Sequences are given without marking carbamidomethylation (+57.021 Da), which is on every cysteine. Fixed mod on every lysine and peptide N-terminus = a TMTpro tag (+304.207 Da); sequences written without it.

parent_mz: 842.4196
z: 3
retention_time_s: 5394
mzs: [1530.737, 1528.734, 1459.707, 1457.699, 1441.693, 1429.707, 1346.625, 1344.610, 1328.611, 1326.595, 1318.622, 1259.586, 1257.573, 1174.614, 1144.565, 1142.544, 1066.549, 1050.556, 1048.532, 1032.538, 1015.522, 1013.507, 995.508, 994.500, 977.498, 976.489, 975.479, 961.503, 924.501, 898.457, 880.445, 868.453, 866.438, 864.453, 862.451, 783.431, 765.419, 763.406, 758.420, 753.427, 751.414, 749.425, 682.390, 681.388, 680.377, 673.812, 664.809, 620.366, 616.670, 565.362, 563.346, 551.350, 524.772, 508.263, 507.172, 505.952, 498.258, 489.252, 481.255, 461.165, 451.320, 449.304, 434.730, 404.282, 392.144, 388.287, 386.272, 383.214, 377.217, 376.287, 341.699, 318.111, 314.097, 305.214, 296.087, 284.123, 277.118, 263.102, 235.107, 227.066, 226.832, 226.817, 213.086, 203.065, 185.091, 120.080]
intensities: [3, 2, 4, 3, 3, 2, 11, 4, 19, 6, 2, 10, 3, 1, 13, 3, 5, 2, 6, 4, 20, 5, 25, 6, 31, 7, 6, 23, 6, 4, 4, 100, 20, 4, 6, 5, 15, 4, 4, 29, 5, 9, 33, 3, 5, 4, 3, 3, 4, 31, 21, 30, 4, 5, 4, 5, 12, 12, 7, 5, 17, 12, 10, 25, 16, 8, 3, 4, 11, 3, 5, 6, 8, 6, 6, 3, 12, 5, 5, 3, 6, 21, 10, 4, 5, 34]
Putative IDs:
- VFMADFEDSLAPDW(diox)NK (90%)
Chemical formula: C102[13C]14H171N21[15N]4O35S
Theoretical neutral mass: 2524.2441 Da
Explained intensity: 66%
Backbone bonds with an ion: 15 of 15
Measured neutral mass: 2524.237 Da
Order not shown by the fragments: none
What each peak is:
immonium F 120.080
int. PD-CO 185.091
int. DS 203.065
int. PD 213.086
int. DF-CO 235.107
int. DF 263.102
int. FE 277.118
int. APD 284.123
intact tag 305.214
int. MAD 318.111
a1 376.287
int. DFE 392.144
b1 404.282
y1 451.320
y5-H2O²⁺ 489.252
y5²⁺ 498.258
int. DFED 507.172
y6-H2O²⁺ 524.772
b2 551.350
y2 565.362
b3 682.390
b4 753.427
y3-H2O 765.419
y3 783.431
b5 868.453
y4-H2O 880.445
y4 898.457
y5-H2O 977.498
y5 995.508
b6 1015.522
y6-H2O 1048.532
y6 1066.549
b7 1144.565
b8 1259.586
a9 1318.622
b9-H2O 1328.611
b9 1346.625
b10-H2O 1441.693
b10 1459.707
b11 1530.737

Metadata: Protease: trypsin. The measurements were made on Orbitrap Fusion Lumos.